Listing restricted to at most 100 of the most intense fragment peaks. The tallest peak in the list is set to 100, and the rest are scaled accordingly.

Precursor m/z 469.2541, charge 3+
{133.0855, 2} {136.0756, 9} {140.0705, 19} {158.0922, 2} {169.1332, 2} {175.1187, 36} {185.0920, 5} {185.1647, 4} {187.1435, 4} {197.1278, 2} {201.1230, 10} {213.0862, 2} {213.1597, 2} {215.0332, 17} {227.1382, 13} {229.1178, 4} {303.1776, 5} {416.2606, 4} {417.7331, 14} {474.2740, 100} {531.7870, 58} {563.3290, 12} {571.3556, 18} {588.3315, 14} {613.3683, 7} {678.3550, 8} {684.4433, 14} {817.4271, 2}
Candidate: ETIDIRDFIQR
How sure: 99%
Modified residues: none; Molecular formula: C61H100N18O20; Precursor mass error: +3.1 ppm; Bond coverage: 9 of 10; Order taken from the database: E1-T2
Fragment matches: y1-NH3 at 158.0922, y1 at 175.1187, internal-ID-CO at 201.1230, b2-H2O at 213.0862, internal-ID at 229.1178, y2 at 303.1776, y3 at 416.2606, y6 2+ at 417.7331, y7 2+ at 474.2740, y8 2+ at 531.7870, y4 at 563.3290, y9 2+ at 588.3315, y5 at 678.3550, y6-NH3 at 817.4271

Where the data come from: Sample details: organism: Homo sapiens (ancient); material: dental calculus; extract: demineralized, SP3 protein extraction. Enzymatic digestion was performed using trypsin. For these measurements the instrument was Q Exactive.